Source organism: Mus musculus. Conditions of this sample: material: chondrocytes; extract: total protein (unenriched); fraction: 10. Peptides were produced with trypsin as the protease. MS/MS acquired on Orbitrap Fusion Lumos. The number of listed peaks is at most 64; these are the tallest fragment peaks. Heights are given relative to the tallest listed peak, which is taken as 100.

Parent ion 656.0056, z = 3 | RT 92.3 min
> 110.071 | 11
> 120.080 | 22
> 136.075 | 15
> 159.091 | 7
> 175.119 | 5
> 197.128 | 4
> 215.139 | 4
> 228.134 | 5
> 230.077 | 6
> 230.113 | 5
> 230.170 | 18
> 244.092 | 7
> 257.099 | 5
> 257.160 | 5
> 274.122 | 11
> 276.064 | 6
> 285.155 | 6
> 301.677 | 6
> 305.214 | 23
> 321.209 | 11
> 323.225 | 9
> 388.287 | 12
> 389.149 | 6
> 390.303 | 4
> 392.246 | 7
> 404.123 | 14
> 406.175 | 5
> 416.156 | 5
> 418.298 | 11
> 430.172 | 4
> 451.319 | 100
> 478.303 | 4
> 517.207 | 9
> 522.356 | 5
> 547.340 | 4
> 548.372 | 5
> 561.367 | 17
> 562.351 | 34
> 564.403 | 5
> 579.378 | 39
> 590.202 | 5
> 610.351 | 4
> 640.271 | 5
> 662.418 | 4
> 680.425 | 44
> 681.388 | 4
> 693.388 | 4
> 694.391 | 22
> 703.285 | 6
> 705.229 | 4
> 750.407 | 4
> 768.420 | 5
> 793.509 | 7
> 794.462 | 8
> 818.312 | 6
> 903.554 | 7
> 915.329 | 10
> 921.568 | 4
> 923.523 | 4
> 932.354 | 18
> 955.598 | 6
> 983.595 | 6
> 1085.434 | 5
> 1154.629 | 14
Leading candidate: IC[+57.0215]DQWDNLGALTQK[+304.2071] [very strong]
Molecular formula: C79[13C]7H137N21[15N]2O27S; Precursor error: -0.0 ppm; Intensity explained: 62%; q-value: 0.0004; Species: Mus musculus; Measured neutral mass: 1964.995 Da; Residues whose order the peaks leave open: I1-C2, G9-A10
Identified fragments: y1 (451.32); y2 (579.38); y3 (680.43); y4 (793.51); y6 (921.57); b2 (274.12); b3 (389.15); b4 (517.21); b5 (703.29); b6 (818.31); b7 (932.35); y2-18 (561.37); y2-17 (562.35); y3-18 (662.42); y6-18 (903.55); b7-17 (915.33); b9-17 (1085.43); int LT-18 (197.13); int LT (215.14); int NL (228.13); int DN (230.08); int TQ (230.11); int DQ (244.09); int C[+57.0215]D (276.06); int NLG (285.16); int C[+57.0215]DQ (404.12); int WDN (416.16); int DQW (430.17); int C[+57.0215]DQW (590.20); W immonium (159.09); tag ion (305.21)